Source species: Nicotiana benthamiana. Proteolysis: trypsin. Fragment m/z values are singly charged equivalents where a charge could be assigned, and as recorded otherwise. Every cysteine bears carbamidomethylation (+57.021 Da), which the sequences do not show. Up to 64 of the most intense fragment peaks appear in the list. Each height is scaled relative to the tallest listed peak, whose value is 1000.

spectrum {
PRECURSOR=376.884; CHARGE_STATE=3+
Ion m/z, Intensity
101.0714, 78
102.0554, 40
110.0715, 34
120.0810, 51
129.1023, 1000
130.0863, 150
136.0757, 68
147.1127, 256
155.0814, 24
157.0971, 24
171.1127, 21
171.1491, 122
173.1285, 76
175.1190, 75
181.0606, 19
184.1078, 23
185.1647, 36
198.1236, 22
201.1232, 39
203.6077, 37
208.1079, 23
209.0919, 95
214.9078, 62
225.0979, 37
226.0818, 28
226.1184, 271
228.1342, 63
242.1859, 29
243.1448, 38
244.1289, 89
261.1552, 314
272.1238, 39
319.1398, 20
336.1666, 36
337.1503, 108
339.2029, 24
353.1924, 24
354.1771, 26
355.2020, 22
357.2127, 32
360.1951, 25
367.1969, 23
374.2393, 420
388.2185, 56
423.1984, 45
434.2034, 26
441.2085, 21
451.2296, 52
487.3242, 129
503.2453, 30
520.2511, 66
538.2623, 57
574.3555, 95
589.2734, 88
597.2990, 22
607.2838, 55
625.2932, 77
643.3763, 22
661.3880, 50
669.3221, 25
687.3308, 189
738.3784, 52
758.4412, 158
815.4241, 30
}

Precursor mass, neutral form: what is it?
Subtract 1.00728 from the m/z and multiply the result by 3: 1127.630 Da.

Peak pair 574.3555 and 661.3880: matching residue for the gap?
Spacing 87.0325 -> serine (S), residue mass 87.0320.

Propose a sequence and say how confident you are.
QNKPSSLLNK, probability 99%

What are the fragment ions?
a1	101.0714
y1-H2O	129.1023
y1-NH3	130.0863
y1	147.1127
int SL-CO	173.1285
int SL	201.1232
b2-H2O	225.0979
b2-NH3	226.0818
b4-NH3^2	226.1184
int LN	228.1342
y2-H2O	243.1448
y2-NH3	244.1289
y2	261.1552
int PSS	272.1238
b3-H2O	353.1924
b3-NH3	354.1771
y3-NH3	357.2127
y3	374.2393
b4-NH3	451.2296
y4	487.3242
b5-NH3	538.2623
y5	574.3555
b6-NH3	625.2932
y6-H2O	643.3763
y6	661.3880
b7-NH3	738.3784
y7	758.4412

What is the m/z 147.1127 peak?
That peak, m/z 147.1127, is y1: the last residue (K), charge 1+.

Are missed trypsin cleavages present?
No missed sites.

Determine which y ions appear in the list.
y1, y2, y3, y4, y5, y6 and y7.